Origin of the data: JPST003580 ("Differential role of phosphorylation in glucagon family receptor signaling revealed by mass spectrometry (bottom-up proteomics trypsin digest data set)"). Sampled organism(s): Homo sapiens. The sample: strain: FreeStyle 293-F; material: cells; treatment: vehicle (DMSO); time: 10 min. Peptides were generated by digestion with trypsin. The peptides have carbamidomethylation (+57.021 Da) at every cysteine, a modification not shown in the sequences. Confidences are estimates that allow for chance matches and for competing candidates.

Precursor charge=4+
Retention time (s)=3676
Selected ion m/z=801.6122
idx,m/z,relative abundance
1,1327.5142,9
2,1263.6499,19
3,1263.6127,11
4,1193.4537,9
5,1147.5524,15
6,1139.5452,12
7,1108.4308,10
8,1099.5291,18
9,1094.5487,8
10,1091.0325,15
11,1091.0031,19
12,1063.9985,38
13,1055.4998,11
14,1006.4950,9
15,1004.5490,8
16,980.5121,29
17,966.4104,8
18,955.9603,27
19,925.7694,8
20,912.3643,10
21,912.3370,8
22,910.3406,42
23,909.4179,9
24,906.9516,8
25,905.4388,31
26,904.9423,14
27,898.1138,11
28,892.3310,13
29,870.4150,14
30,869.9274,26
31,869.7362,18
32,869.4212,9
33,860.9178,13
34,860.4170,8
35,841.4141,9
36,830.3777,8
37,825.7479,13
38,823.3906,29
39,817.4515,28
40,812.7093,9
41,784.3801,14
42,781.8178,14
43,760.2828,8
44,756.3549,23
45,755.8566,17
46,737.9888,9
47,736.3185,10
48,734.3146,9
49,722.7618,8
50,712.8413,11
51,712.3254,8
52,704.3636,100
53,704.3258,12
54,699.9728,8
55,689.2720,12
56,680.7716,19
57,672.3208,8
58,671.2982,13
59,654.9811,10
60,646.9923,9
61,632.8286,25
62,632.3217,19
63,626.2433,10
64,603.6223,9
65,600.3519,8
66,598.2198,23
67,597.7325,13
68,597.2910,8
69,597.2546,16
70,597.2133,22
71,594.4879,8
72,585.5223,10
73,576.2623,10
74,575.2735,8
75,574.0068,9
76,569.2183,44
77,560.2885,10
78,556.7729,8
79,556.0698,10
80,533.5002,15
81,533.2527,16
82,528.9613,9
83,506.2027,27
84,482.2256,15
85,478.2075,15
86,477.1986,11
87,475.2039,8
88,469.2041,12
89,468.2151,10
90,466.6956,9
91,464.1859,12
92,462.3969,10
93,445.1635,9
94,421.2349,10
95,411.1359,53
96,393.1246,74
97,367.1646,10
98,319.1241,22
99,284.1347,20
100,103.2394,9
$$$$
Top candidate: YSCWPDTPANTTAN(deam)ISCPWYLPWHHK (85%)
Chemical formula: C147H199N37O41S2
Theoretical neutral mass: 3202.4066 Da
Mass error: +4.1 ppm
Protein match: Glucagon receptor (GCGR, P47871)
Location: 65-90
Taxon: Homo sapiens
Order taken from the database: Y1-C3, P5-T7, P8-N10, N14-I15, S16-C17, P18-W19, P22-W23, H24-K26
Identified fragments:
b3-H2O	393.1246
b3	411.1359
y3	421.2349
int(PDTPA)	482.2256
int(PWYL)	560.2885
a4	569.2183
b4	597.2133
y9^2	632.3217
y9^2+i	632.8286
y5	704.3636
y11^2	755.8566
y11^2+i	756.3549
y6	817.4515
y13-H2O^2	860.9178
y22^3	869.7362
y13^2	869.9274
b7-H2O	892.3310
y14^2	905.4388
b7	910.3406
y15^2	955.9603
y7	980.5121
y16^2	1006.4950
y19^2	1147.5524
y9	1263.6499